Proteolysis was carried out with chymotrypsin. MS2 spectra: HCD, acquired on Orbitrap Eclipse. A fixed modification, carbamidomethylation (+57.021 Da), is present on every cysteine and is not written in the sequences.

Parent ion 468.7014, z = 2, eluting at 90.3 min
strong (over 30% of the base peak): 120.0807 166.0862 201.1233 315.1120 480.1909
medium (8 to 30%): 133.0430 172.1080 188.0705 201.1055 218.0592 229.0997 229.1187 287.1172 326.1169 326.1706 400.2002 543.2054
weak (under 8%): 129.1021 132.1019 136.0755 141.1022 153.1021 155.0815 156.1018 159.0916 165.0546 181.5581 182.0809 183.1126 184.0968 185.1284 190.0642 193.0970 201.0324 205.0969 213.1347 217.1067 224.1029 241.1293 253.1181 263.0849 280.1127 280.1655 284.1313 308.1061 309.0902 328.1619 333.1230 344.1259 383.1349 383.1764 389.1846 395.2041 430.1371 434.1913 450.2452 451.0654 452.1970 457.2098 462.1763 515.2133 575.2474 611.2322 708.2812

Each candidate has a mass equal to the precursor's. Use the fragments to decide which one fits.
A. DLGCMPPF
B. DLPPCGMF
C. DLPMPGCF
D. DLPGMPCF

Option C, DLPMPGCF. Tally of matched b and y ions: 3 for A, 5 for B, 9 for C and 6 for D.

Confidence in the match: 99%
Fragment assignments: y1+ 166.09; y2+ 326.12; y3+ 383.13; y4+ 480.19; y5+ 611.23; y6+ 708.28; b2+ 229.12; b3+ 326.17; b4+ 457.21; y2-H2O+ 308.11; a2+ 201.12; int(PG) 155.08; int(GC-CO) 190.06; int(PM-CO) 201.11; int(GC) 218.06; int(PM) 229.10; int(PGC) 315.11; int(PMPG) 383.18; int(PMPGC) 543.21; imm. F 120.08; imm. C(cam) 133.04